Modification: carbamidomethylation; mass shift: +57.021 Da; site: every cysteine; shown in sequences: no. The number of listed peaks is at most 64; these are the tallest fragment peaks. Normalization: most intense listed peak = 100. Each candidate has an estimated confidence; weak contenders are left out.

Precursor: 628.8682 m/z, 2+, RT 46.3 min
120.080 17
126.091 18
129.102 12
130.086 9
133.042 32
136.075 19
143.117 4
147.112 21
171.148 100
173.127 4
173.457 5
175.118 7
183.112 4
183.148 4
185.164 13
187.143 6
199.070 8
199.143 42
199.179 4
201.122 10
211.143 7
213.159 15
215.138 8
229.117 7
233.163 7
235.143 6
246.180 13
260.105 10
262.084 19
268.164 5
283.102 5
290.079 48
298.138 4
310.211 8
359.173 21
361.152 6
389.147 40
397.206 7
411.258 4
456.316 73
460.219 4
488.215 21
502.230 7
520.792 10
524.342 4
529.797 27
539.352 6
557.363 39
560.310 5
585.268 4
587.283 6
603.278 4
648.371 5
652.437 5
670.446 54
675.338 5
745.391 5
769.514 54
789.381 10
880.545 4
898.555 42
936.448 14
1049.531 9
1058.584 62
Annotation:
y1 +K	147.11
y2 +V	246.18
y4 +PL	456.32
y5 +T	557.36
y6 +L	670.45
y7 +V	769.51
y8 +E	898.56
y9 +C	1058.58
y9++	529.80
b2 +VV	199.14
b3 +C	359.17
b4 +E	488.22
b5 +V	587.28
y1-H2O	129.10
y1-NH3	130.09
y5-H2O	539.35
y6-H2O	652.44
y8-H2O	880.55
y9-H2O++	520.79
a2	171.15
a4	460.22
int(PL-CO)	183.15
int(VL-CO)	185.16
int(LT-CO)	187.14
int(EV-CO)	201.12
int(PL)	211.14
int(VL)	213.16
int(LT)	215.14
int(EV)	229.12
int(VC)	260.11
int(CE-CO)	262.08
int(CE)	290.08
int(PLV)	310.21
int(VCE)	389.15
int(VLTP)	411.26
int(CEVL)	502.23
imm(C(cam))	133.04
First choice: VVCEVLTPLVK
Conf.: 99%
Modifications: only the fixed ones
Formula: C57H101N13O16S
Theoretical neutral mass: 1255.7210 Da
Matched intensity: 82%
Order not shown by the fragments: P8-L9

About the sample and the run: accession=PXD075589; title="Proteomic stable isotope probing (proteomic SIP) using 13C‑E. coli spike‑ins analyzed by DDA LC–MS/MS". The sample: organism: mouse gut microbiome with Escherichia coli spike-in; material: feces peptides spiked with E. coli peptides; treatment: 13C-labeled E. coli peptide spike-in; dose: 50 atom% 13C. The digestion used trypsin. The measurements used Orbitrap Fusion as the mass spectrometer and HCD for fragmentation.